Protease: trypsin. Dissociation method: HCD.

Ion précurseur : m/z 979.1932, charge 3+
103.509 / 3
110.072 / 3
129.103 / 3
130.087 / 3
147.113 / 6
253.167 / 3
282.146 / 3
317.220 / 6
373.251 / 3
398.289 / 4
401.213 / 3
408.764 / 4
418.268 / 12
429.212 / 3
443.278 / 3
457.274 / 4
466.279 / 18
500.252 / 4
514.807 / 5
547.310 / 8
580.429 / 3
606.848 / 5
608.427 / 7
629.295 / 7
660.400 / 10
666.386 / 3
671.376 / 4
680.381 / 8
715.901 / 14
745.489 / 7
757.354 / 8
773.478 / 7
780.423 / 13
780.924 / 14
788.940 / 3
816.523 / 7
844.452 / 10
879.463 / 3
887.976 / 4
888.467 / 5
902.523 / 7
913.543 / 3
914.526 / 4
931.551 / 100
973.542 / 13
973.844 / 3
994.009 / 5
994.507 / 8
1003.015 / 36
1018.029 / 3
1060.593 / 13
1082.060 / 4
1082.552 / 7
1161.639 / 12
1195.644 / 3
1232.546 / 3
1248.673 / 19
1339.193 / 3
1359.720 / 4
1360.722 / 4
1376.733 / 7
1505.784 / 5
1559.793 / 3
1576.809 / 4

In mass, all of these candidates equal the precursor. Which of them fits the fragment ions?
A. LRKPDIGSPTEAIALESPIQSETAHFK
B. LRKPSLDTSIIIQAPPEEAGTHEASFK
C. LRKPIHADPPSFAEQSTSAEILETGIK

C, sequence LRKPIHADPPSFAEQSTSAEILETGIK. Looking at matched b and y ions, we get 2 for A, 2 for B and 29 for C.

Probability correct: 0.99
Annotation:
ion	m/z
imm(H)	110.072
y1-H2O	129.103
y1-NH3	130.087
y1	147.113
b2-NH3	253.167
internal PPS	282.146
y3	317.220
b6²⁺	373.251
b3	398.289
b7²⁺	408.764
y4	418.268
internal PPSF	429.212
b8-H2O²⁺	457.274
b8²⁺	466.279
internal PPSFA	500.252
b9²⁺	514.807
y5	547.310
a5	580.429
b11²⁺	606.848
b5	608.427
internal PPSFAE	629.295
y6	660.400
b12-H2O²⁺	671.376
b12²⁺	680.381
b13²⁺	715.901
b6	745.489
y7	773.478
b14²⁺	780.423
b14²⁺ 13C	780.924
b7	816.523
b15²⁺	844.452
b16-NH3²⁺	879.463
b16²⁺	887.976
y8	902.523
b8-H2O	913.543
b8-NH3	914.526
b8	931.551
y19-H2O²⁺	994.009
y19-NH3²⁺	994.507
y19²⁺	1003.015
y10	1060.593
y11	1161.639
y12	1248.673
y13	1376.733
y14	1505.784
y15-NH3	1559.793
y15	1576.809